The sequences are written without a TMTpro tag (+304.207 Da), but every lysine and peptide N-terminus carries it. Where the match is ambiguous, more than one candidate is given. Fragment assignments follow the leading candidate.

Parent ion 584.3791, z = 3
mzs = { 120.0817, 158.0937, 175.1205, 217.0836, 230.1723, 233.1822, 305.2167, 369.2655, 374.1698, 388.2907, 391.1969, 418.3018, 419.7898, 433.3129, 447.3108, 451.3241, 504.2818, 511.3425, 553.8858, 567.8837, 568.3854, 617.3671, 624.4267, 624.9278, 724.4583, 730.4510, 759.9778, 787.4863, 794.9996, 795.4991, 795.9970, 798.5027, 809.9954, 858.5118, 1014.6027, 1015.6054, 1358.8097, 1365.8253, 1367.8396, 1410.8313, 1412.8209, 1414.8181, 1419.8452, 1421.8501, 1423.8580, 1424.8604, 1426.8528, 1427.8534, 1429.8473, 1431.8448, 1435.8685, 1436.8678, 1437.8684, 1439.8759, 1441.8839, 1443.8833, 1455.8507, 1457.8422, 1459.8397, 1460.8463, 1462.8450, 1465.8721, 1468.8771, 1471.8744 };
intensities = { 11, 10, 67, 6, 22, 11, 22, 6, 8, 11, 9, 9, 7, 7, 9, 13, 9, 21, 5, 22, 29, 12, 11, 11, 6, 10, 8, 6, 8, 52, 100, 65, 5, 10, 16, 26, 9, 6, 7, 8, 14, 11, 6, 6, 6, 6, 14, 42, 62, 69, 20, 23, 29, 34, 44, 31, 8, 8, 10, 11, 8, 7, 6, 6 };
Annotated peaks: {"175.1205": "y1", "391.1969": "y3", "504.2818": "y4", "617.3671": "y5", "730.4510": "y6", "858.5118": "y7", "1014.6027": "y9", "369.2655": "b1²⁺", "447.3108": "b3²⁺", "511.3425": "b4²⁺", "567.8837": "b5²⁺", "624.4267": "b6²⁺", "158.0937": "y1-NH3", "374.1698": "y3-NH3", "305.2167": "cleaved tag", "568.3854": "b5²⁺ iso1", "624.9278": "b6²⁺ iso1"}
Plausible peptides: {"KGVQLLLSER": "secure"}
PTMs: only the fixed ones | Precursor mass error: +11.0 ppm | Intensity explained: 24% | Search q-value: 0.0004 | Organism: Mus musculus | Neutral mass: 1750.115 Da | Residues whose order the peaks leave open: G2-V3, S8-E9

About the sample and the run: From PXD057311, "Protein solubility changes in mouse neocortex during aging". Taxon: Mus musculus. Experimental condition: run type: fraction series; material: neocortex; fraction: basic pH fraction 30. Digestion enzyme: trypsin. Spectra from Orbitrap Exploris 480, fragmentation method HCD.